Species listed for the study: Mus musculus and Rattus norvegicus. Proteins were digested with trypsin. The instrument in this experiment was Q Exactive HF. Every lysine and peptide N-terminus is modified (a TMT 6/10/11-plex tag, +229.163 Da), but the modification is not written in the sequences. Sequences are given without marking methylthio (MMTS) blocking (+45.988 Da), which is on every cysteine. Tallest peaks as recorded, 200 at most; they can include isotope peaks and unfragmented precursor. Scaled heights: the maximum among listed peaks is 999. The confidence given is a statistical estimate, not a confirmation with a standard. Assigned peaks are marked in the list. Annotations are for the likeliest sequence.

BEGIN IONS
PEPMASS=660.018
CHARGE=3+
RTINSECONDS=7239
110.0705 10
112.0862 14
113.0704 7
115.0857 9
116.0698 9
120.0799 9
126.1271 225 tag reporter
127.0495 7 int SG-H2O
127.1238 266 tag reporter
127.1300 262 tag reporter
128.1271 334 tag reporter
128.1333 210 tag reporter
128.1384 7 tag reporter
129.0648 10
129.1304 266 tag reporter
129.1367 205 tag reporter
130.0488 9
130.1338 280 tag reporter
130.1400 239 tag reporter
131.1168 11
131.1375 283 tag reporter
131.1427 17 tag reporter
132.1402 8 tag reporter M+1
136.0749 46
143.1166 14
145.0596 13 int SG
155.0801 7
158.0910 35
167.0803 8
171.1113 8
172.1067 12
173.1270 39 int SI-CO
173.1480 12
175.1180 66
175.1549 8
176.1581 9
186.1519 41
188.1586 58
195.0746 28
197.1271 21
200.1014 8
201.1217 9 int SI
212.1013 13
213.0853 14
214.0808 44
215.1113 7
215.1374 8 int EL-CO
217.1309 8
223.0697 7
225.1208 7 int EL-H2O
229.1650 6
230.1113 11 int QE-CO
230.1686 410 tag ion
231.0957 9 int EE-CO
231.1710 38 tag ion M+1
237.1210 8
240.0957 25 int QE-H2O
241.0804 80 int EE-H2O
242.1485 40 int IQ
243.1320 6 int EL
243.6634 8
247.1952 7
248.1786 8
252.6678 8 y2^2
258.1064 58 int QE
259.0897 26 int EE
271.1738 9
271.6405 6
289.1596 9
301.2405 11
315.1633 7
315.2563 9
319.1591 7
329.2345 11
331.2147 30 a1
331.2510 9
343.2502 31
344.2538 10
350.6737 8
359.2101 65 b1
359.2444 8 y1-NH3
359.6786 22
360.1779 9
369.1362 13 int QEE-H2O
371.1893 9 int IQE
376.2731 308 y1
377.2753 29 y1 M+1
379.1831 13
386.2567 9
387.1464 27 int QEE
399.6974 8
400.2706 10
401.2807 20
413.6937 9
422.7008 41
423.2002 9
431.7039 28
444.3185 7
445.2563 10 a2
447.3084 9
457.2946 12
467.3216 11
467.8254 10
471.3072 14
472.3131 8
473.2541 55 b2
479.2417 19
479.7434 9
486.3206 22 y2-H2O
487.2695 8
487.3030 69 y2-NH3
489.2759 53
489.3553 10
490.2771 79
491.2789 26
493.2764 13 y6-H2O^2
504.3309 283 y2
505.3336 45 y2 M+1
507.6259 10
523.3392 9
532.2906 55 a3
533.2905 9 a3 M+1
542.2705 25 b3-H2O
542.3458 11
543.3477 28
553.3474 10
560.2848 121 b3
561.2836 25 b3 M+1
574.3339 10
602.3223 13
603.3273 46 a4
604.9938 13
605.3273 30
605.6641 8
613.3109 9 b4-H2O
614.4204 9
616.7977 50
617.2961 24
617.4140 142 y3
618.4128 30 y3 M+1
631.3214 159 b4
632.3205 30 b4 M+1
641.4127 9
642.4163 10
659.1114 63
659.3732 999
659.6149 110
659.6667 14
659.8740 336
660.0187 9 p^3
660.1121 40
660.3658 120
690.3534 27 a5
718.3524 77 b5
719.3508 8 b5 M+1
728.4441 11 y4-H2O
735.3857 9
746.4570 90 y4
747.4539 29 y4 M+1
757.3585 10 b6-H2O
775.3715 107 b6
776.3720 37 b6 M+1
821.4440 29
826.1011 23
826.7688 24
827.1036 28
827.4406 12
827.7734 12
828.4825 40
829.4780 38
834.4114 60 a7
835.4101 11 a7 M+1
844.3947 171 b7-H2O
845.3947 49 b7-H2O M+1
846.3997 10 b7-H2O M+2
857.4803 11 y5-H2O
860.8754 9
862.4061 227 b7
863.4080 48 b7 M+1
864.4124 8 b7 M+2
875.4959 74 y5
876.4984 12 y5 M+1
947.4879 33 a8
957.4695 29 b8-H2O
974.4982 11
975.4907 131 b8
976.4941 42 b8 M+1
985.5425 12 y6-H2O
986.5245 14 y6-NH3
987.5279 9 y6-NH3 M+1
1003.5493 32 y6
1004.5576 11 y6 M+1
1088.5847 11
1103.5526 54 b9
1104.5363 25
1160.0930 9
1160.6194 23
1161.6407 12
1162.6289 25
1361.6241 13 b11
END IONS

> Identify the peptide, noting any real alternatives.
ENSASGSIQEELQK (secure, 99%)

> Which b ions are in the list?
b1, b2, b3, b4, b5, b6, b7, b8, b9 and b11.

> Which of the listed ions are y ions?
y1, y2, y3, y4, y5 and y6.

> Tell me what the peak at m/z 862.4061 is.
Ion b7 is the peak at m/z 862.4061: the first 7 residues (ENSASGS), charge 1+.

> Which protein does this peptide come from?
Inactive ADP-ribosyltransferase ARH2 (Adprhl1, Q5XIB3, Rattus norvegicus), residues 25 to 38 (not unique: other genes encoding it, 1).